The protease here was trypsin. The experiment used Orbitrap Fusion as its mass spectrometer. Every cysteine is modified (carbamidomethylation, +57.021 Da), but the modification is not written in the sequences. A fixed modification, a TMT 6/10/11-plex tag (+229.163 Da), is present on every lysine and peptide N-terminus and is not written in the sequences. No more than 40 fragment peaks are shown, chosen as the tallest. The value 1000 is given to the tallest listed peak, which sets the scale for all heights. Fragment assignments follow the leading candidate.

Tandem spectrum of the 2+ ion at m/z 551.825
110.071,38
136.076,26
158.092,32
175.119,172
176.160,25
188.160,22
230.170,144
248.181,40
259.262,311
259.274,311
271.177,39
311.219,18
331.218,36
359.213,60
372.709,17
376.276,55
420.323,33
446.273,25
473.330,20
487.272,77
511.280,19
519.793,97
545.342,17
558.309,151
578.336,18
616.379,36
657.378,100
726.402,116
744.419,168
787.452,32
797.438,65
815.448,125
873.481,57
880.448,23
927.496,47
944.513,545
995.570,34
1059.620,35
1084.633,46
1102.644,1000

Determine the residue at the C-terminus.
That is arginine (R).

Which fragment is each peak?
y1+ +R (175.119); y4+ +SAL (446.273); y5+ +V (545.342); y6+ +A (616.379); b1+ +E (359.213); b2+ +Q (487.272); b3+ +A (558.309); b4+ +V (657.378); b6+ +SA (815.448); y1-NH3+ (158.092); y2-NH3+ (271.177); b5-H2O+ (726.402); b6-H2O+ (797.438); a1+ (331.218); a6+ (787.452); parent+ (1102.644); whole tag (230.170)

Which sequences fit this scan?
1. EQAVSALR (0.99)

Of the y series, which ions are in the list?
y1, y4, y5 and y6.